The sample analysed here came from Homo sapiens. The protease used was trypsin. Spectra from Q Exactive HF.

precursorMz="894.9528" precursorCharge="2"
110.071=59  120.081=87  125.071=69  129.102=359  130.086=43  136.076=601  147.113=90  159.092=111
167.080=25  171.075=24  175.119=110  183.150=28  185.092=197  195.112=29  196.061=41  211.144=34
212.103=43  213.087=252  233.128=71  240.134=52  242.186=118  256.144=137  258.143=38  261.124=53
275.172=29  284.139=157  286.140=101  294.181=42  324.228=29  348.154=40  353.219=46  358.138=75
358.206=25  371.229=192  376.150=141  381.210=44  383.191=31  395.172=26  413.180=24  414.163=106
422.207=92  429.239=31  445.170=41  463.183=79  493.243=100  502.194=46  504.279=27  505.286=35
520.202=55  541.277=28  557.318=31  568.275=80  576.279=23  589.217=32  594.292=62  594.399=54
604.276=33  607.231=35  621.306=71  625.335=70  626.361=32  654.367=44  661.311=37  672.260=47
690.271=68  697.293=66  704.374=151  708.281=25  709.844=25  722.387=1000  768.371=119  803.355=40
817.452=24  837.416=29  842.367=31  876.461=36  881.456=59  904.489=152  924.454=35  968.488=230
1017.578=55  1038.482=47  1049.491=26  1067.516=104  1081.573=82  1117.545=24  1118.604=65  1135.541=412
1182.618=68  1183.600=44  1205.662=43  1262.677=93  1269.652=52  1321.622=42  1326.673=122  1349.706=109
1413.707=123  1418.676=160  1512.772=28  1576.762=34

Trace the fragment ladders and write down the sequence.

Neutral mass 1787.891 Da (precursor m/z 894.9528, 2+).

y ladder (C-terminus first), start = water + proton (19.018):
y1 147.113: +128.095 = K
y2 294.181: +147.068 = F
y3 381.210: +87.029 = S
y5 625.335: +244.125 = a gap (could be F + P, or L/I + M, in either order)
y6 722.387: +97.052 = P
y7 837.416: +115.029 = D
y8 924.454: +87.038 = S
y9 1038.482: +114.028 = N
y10 1135.541: +97.059 = P
y11 1321.622: +186.081 = W
y12 1418.676: +97.054 = P
MH+ - last y ion: 370.22 = residues not identified by this step

Here is the b series, read from the N-terminus and starting from a proton (1.007):
b2 242.186: +241.179 = a gap (could be K + L/I, in either order)
b3 371.229: +129.043 = E
b5 654.367: +283.138 = a gap (could be P + W, in either order)
b ion 1067.516: +413.149 = residues not identified by this step

So far the sequence reads <241.179>EPWPNSDP<244.125>SFK, with masses in place of the unread parts.

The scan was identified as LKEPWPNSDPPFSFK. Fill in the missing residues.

LK weighs 241.179, for the gap of 241.179.
PF weighs 244.121, for the gap of 244.125.
The whole peptide comes to 1787.888 Da, against 1787.891 measured.

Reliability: confident
Annotation: y1 at 147.113 | y2 at 294.181 | y3 at 381.210 | y5 at 625.335 | y6 at 722.387 | y7 at 837.416 | y8 at 924.454 | y9 at 1038.482 | y10 at 1135.541 | y10²⁺ at 568.275 | y11 at 1321.622 | y11²⁺ at 661.311 | y12 at 1418.676 | y12²⁺ at 709.844 | b2 at 242.186 | b3 at 371.229 | b5 at 654.367 | b9 at 1067.516 | y1-H2O at 129.102 | y1-NH3 at 130.086 | y6-H2O at 704.374 | b3-H2O at 353.219 | internal EPW-H2O at 395.172 | internal EPW at 413.180 | internal PNSD at 414.163 | internal KEPW at 541.277 | internal PPFSF at 576.279 | internal PWPNSD at 697.293 | imm F at 120.081 | imm W at 159.092